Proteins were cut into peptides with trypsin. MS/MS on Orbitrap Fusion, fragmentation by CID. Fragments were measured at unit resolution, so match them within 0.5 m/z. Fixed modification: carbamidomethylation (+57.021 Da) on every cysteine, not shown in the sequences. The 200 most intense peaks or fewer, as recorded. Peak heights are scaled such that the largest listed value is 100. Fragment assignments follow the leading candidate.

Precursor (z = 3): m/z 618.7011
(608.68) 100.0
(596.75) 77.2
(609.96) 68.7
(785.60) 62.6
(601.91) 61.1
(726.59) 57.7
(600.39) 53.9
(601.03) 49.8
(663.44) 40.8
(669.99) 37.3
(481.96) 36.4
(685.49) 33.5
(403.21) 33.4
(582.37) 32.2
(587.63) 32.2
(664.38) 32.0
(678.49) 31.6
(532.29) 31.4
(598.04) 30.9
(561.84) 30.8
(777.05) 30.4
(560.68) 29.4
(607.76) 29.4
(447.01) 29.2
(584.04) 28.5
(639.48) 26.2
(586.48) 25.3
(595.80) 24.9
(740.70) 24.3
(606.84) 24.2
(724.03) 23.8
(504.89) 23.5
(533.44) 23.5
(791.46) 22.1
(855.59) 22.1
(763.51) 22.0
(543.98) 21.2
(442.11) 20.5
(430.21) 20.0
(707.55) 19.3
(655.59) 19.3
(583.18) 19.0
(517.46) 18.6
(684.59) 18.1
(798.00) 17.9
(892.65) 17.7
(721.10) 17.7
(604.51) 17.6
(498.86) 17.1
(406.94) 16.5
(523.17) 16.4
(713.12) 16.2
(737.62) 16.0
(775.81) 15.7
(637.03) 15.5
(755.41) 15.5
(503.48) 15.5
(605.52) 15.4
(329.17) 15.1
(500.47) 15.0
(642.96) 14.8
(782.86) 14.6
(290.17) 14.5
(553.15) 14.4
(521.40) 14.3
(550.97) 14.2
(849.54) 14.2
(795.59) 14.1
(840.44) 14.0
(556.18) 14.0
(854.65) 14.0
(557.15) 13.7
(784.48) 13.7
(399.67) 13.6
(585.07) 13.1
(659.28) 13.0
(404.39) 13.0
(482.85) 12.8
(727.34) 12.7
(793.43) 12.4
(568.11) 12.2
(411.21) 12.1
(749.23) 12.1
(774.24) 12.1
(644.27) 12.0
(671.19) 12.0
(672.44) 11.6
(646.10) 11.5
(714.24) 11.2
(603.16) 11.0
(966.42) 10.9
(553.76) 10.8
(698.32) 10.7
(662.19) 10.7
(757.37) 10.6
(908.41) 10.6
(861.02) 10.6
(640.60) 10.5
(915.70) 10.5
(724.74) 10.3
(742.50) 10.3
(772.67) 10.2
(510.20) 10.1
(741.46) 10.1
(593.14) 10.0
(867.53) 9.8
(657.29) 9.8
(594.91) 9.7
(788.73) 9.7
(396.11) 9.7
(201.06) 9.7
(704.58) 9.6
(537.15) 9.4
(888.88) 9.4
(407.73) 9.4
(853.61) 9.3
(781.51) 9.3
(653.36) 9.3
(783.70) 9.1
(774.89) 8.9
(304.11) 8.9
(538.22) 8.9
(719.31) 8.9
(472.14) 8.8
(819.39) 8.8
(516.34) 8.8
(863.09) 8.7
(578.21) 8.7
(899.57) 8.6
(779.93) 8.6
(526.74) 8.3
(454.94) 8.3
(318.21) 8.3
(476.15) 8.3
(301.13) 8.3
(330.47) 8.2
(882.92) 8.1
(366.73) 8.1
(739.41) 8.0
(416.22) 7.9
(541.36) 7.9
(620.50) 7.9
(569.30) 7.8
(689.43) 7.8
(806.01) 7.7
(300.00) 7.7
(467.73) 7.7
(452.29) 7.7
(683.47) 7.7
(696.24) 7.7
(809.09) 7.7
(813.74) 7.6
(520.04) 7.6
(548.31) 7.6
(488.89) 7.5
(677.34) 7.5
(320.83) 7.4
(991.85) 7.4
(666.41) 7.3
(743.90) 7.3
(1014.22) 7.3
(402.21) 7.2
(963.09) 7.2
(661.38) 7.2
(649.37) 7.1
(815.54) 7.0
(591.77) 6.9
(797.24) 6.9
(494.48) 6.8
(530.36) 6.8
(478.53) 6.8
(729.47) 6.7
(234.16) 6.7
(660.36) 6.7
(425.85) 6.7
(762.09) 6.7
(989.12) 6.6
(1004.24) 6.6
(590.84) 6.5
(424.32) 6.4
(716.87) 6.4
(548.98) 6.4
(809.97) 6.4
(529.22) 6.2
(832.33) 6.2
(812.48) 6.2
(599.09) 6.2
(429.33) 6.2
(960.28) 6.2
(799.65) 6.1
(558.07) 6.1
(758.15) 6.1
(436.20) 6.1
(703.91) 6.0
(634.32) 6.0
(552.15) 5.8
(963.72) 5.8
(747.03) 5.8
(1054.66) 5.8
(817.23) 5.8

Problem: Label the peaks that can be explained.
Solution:
  290.17 y2
  403.21 y3
  404.39 y3 isotope
  481.96 b10^2+
  503.48 y8^2+
  516.34 y4
  532.29 b11^2+
  596.75 b12^2+
  608.68 y10^2+
  639.48 b7
  640.60 b7 isotope
  663.44 y5
  669.99 b13^2+
  726.59 b14^2+
  784.48 y13^2+
  791.46 y6
  840.44 b16^2+
  849.54 b9

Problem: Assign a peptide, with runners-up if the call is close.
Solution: GATGRPVPLLTQFLLDR - very strong, 98%